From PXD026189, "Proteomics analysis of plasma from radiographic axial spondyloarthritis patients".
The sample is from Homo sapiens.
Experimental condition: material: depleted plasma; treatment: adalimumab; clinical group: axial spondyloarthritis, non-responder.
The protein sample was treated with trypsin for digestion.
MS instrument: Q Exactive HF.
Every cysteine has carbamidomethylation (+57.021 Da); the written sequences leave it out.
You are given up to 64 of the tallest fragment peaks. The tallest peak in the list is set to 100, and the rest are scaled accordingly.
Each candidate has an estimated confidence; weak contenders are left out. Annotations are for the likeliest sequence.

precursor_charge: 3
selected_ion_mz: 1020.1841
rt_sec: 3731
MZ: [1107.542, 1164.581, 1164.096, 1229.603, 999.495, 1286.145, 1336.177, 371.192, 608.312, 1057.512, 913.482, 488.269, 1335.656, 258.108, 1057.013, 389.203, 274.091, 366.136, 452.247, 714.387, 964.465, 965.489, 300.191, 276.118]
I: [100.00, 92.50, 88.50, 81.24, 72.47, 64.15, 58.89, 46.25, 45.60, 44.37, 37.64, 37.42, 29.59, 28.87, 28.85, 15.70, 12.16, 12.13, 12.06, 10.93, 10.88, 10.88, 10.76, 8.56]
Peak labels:
mz,ion
913.482,y16(2+)
999.495,y18(2+) +GD
1057.013,y19(2+) +D
1107.542,y20(2+) +T
1164.096,y21(2+) +L
1229.603,y22(2+) +M
1286.145,y23(2+) +I
1335.656,y24(2+) +V
276.118,b3 +STS
389.203,b4 +I
488.269,b5 +V
1336.177,b25(2+)
258.108,b3-18
371.192,b4-18
714.387,b7-18
300.191,internal SIV
1057.512,y19(2+) 13C
Top hit: STSIVIMLTDGDANVGESRPEKIQENVR 0.90
Mods: none
Chemical formula: C127H216N38O47S
Precursor error: -3.1 ppm
Intensity explained: 80%
Bond coverage: 10 of 27
Source protein: Inter-alpha-trypsin inhibitor heavy chain H3 (ITIH3, Q06033)
Residues whose order the peaks leave open: S1-S3, G11-D12, A13-E25, N26-R28